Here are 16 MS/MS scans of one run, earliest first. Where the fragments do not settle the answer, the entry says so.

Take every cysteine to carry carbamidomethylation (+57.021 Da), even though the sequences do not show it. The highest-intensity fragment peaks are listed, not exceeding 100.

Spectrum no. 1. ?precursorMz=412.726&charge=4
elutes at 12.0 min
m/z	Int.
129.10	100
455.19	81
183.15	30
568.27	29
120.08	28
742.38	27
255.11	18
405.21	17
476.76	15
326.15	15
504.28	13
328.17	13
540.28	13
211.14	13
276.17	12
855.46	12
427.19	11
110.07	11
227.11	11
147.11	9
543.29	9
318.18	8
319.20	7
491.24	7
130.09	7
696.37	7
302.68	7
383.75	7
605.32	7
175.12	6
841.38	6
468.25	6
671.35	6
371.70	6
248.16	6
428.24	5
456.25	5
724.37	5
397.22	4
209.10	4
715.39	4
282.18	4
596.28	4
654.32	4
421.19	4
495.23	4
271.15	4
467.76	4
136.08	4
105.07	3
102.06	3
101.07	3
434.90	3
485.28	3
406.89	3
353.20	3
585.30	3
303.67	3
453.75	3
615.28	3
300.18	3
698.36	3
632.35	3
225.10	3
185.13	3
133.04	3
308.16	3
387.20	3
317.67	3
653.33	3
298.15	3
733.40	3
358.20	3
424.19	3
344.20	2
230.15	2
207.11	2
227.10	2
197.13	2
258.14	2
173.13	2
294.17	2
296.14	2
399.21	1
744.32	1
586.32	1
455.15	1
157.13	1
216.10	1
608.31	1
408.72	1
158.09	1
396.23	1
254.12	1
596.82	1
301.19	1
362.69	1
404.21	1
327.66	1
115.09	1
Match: no confident match
Some peaks fit a peptide that may have been co-isolated: KRAEFTVETR, 3+, precursor 412.89. Ions: y1 at 175.12; y2 at 276.17; y3 at 405.21; b4 at 485.28; y4 at 504.28; y5 at 605.32; b5 at 632.35; b6 at 733.40

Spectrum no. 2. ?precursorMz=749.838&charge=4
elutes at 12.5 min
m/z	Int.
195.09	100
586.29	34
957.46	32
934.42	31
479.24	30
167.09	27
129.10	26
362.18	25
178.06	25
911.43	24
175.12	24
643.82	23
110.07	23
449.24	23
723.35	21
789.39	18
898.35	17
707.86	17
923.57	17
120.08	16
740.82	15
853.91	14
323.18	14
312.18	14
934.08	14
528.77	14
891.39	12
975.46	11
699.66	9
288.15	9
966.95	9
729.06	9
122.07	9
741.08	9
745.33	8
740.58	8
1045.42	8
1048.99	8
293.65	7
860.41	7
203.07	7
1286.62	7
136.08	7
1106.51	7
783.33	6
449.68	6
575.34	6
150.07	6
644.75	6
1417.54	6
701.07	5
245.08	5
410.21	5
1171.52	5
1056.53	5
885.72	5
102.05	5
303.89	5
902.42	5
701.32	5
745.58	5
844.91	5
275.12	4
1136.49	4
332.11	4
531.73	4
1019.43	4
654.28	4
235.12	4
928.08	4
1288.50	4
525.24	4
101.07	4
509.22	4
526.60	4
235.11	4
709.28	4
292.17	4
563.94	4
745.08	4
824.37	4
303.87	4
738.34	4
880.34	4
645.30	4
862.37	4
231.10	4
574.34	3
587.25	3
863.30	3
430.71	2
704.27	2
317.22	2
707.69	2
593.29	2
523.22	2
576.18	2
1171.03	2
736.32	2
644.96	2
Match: unassigned

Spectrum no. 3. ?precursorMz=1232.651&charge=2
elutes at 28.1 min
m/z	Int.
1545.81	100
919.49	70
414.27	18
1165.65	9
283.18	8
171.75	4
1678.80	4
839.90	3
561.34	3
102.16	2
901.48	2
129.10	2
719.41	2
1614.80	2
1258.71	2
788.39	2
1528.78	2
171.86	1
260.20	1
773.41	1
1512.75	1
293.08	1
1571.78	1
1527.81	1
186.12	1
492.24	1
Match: no confident match

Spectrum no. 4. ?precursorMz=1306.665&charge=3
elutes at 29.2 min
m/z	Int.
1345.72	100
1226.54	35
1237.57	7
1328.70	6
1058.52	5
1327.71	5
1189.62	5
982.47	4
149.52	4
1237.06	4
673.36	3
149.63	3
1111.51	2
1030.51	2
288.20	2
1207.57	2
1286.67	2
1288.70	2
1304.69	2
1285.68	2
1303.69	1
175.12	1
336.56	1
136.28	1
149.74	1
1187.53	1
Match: unknown

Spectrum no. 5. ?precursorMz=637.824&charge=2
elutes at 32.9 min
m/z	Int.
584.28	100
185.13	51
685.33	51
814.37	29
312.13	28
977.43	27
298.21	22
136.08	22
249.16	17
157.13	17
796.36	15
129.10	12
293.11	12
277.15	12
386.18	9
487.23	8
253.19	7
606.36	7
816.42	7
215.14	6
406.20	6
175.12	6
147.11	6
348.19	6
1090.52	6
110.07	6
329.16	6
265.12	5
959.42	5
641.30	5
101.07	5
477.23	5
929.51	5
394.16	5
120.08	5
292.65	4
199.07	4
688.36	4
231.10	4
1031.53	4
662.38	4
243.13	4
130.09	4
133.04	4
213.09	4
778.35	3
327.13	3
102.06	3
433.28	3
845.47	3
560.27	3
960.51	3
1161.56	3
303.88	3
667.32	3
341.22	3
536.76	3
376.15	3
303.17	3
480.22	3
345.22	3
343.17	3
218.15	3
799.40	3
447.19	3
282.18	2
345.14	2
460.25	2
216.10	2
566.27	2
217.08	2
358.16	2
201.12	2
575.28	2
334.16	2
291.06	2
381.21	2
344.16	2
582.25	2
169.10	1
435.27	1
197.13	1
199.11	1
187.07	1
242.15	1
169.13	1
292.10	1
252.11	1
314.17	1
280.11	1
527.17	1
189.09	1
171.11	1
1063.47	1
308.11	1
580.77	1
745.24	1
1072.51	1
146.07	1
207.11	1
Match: no peptide assigned

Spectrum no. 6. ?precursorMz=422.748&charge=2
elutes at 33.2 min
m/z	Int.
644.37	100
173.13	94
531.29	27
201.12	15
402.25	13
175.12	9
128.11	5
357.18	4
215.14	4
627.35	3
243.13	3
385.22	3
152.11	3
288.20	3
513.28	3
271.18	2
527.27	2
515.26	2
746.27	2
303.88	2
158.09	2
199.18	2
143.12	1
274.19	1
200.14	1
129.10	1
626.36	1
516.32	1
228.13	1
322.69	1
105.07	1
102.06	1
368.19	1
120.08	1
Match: SILENLR
Est. probability: 85%
Protein: Fibrinogen beta chain (FGB, P02675)
Location: 200-206
Protein's organism: Homo sapiens
Ion assignments: immonium E at 102.06; y1-NH3 at 158.09; a2 at 173.13; y1 at 175.12; internal NL-CO at 200.14; b2 at 201.12; internal LE-CO at 215.14; internal NL at 228.13; internal LE at 243.13; y2-NH3 at 271.18; y2 at 288.20; y5++ at 322.69; internal LEN at 357.18; y3-NH3 at 385.22; y3 at 402.25; y4-H2O at 513.28; y4 at 531.29; y5-H2O at 626.36; y5-NH3 at 627.35; y5 at 644.37

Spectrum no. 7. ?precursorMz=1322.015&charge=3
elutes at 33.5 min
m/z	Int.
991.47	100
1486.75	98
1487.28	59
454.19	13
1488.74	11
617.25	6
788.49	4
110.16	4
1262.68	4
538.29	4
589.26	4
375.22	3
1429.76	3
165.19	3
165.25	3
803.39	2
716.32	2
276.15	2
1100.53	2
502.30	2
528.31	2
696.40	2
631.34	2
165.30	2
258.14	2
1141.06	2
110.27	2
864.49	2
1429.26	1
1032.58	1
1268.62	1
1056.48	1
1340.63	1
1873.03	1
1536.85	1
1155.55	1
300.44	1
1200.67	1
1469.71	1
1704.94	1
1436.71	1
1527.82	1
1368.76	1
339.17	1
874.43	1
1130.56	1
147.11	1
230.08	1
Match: not identified

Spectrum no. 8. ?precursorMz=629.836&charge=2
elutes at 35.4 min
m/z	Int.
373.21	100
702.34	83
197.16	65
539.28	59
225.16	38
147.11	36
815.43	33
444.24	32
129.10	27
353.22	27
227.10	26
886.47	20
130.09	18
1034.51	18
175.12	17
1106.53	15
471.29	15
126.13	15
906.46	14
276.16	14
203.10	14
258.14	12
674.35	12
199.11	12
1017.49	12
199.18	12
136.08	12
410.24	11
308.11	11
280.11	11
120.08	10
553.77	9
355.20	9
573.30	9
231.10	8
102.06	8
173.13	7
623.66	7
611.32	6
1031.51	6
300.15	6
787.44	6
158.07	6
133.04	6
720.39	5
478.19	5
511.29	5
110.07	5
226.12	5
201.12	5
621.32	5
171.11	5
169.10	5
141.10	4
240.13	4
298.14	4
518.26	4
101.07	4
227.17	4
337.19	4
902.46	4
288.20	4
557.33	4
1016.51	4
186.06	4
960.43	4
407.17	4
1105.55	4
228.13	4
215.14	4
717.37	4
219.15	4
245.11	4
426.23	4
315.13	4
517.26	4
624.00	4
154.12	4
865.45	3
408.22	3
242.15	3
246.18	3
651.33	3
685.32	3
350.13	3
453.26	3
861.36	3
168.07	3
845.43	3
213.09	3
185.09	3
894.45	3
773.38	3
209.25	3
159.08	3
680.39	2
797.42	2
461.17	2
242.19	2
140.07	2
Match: LKVSENSQPEK
Est. probability: 80%
Ion assignments: immonium Q at 101.07; immonium E at 102.06; y1-H2O at 129.10; y1-NH3 at 130.09; y1 at 147.11; b2-NH3 at 225.16; b2 at 242.19; y2-H2O at 258.14; y2 at 276.16; y3-H2O at 355.20; y3 at 373.21; internal KVSE at 444.24; b5 at 557.33; y10++ at 573.30; prec-NH3++ at 621.32; y6-NH3 at 685.32; y6 at 702.34; b8 at 886.47; y9 at 1017.49

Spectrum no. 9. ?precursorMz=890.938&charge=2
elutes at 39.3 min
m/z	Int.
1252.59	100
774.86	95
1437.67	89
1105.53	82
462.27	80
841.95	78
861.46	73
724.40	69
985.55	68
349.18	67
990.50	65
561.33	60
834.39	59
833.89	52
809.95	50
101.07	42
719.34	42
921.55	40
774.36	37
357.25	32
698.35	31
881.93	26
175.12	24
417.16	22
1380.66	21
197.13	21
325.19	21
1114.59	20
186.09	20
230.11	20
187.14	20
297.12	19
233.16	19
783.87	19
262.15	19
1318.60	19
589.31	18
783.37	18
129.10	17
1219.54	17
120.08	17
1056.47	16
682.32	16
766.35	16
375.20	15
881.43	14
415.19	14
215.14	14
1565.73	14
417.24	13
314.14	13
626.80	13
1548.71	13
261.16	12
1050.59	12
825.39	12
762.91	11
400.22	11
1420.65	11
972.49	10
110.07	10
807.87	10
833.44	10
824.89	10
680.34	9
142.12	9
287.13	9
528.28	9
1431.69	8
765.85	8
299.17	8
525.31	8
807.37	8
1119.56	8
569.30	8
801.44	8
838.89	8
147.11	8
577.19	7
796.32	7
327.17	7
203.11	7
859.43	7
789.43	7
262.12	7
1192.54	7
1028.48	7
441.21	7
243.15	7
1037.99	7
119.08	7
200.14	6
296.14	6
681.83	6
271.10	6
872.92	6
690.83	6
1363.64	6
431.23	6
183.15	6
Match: no confident match
Some peaks fit a peptide that may have been co-isolated: ITQGQFDEHYVLSSR, 2+, precursor 890.44. Ions: y1 at 175.12; b2 at 215.14; y2 at 262.15; y3 at 349.18; b4 at 400.22; y4 at 462.27; b5 at 528.28; y5 at 561.33; y6 at 724.40; y7 at 861.46; y8 at 990.50; b9 at 1056.47; y9 at 1105.53; b10 at 1219.54; y10 at 1252.59; b11 at 1318.60; y11 at 1380.66; b12 at 1431.69; y12 at 1437.67; y13 at 1565.73

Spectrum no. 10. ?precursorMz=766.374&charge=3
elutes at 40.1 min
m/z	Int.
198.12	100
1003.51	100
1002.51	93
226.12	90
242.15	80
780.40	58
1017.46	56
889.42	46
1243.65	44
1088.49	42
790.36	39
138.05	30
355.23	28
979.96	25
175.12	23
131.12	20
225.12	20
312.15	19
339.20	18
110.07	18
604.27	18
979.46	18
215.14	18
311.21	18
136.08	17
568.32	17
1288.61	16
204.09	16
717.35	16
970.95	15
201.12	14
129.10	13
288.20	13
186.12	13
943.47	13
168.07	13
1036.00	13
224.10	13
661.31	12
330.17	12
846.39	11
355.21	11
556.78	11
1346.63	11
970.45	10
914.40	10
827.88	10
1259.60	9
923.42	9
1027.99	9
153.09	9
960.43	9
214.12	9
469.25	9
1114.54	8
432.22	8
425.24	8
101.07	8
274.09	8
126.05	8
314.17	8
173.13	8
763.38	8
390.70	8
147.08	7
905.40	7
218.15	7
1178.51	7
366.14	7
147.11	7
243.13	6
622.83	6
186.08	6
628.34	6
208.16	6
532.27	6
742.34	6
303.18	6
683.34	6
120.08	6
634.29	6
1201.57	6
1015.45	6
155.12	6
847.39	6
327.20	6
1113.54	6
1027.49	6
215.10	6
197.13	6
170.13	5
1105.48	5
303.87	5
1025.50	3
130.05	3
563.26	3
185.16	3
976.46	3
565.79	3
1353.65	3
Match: no peptide assigned

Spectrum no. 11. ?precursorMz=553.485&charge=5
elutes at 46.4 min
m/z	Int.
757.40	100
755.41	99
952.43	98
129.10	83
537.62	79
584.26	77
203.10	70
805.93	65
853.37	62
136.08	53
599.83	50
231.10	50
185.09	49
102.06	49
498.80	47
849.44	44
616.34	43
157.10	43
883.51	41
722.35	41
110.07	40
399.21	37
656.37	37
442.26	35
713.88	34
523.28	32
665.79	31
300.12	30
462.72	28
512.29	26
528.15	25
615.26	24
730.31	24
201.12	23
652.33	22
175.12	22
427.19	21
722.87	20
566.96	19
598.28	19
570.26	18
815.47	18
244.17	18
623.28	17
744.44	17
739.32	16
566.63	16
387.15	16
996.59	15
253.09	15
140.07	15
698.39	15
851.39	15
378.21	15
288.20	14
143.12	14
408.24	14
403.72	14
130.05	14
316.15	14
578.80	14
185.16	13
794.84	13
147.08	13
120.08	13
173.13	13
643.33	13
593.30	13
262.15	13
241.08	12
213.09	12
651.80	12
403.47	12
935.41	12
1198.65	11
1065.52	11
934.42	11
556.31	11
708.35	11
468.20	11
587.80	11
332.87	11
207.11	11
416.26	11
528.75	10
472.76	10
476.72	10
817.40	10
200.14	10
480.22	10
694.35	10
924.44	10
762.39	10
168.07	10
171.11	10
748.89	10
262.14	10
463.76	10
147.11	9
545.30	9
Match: no confident match

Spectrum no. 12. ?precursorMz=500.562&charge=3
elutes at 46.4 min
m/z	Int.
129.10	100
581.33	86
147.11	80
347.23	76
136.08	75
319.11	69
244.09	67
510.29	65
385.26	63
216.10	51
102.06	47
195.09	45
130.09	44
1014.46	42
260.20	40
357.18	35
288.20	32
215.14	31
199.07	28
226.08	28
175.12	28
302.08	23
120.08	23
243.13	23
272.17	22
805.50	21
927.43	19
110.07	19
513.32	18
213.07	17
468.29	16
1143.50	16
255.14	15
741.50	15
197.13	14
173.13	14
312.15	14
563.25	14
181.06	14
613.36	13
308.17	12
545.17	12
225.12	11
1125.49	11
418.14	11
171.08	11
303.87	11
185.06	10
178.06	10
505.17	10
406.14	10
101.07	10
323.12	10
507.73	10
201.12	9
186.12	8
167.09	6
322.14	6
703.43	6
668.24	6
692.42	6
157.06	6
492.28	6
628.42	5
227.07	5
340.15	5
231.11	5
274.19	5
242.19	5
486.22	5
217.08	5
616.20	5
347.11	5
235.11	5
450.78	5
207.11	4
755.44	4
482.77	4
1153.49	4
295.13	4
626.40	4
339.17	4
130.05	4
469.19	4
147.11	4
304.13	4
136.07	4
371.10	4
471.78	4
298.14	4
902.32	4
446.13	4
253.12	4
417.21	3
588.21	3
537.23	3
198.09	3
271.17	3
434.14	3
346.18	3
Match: unknown

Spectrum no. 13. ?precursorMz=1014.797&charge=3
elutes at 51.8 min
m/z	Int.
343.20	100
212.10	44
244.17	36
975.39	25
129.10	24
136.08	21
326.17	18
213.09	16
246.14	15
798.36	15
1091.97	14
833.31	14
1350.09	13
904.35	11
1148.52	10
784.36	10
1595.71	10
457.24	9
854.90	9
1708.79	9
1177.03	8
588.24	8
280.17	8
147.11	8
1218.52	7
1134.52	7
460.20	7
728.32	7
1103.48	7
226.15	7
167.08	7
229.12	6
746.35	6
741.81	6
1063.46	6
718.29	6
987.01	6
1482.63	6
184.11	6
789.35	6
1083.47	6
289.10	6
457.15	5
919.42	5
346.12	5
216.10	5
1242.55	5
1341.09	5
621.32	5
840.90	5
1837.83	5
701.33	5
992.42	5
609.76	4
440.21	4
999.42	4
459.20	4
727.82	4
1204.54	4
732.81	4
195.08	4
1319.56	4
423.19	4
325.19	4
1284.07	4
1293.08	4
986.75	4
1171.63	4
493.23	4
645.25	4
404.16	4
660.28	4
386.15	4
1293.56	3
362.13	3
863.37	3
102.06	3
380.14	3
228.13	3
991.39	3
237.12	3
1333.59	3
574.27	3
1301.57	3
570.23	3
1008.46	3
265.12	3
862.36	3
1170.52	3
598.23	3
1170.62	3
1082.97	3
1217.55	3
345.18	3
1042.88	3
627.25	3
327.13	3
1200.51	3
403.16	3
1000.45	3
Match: unknown

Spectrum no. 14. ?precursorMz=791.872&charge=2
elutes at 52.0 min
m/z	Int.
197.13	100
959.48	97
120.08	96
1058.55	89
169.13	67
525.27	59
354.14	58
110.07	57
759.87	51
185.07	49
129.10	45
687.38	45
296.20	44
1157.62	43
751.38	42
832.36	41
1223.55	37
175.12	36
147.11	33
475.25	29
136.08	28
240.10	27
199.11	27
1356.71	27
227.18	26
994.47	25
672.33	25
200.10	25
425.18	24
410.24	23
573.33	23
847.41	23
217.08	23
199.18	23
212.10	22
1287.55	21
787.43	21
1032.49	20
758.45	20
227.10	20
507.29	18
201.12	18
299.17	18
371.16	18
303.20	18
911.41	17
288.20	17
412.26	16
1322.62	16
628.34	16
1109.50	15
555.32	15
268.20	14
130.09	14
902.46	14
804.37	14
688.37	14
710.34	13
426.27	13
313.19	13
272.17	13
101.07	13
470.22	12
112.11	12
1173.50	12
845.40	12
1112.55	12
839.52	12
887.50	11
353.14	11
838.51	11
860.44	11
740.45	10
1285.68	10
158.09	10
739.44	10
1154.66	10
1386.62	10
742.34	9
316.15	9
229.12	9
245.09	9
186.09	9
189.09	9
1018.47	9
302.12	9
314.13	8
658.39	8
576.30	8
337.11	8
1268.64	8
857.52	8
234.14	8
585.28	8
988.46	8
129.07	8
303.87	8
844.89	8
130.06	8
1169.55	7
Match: no peptide assigned

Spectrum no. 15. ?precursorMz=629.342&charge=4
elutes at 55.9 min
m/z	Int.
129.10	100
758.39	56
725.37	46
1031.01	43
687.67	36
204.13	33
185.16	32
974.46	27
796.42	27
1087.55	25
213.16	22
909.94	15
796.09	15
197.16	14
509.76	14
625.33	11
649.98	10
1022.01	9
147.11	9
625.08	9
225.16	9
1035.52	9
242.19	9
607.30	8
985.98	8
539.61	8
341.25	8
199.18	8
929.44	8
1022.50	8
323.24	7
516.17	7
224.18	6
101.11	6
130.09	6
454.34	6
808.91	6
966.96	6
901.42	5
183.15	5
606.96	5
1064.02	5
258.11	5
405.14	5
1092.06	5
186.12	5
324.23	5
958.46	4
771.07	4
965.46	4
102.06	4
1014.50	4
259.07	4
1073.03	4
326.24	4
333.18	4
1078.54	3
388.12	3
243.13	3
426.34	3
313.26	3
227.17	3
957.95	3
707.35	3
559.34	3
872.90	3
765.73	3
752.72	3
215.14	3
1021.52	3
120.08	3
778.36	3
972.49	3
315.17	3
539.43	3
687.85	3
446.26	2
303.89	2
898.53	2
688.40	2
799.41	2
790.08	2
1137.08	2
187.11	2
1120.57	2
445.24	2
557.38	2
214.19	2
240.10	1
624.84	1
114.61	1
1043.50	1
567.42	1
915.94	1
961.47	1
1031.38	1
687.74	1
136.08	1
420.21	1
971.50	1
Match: none found

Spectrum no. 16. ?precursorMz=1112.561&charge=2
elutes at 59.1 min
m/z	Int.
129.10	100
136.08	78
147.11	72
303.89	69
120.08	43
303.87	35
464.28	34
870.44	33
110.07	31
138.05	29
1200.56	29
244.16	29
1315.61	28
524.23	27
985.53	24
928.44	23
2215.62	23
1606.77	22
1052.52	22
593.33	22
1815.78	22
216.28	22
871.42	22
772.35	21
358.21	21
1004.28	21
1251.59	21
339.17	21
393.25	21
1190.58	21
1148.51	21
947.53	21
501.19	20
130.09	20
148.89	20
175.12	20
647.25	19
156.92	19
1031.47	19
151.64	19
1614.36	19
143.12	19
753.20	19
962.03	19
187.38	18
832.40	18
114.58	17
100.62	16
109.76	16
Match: no confident match

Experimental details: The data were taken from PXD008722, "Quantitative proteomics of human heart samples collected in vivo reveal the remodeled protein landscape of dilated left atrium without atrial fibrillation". Species sampled: Homo sapiens. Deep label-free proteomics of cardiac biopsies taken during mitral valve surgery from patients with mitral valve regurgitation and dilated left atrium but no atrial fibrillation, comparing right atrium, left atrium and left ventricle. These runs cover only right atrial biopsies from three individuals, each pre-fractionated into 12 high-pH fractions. Conditions of this sample: material: right atrium biopsy; clinical group: mitral valve regurgitation; fraction: 12. Peptides were generated by digestion with trypsin. Data were collected with HCD fragmentation on Q Exactive.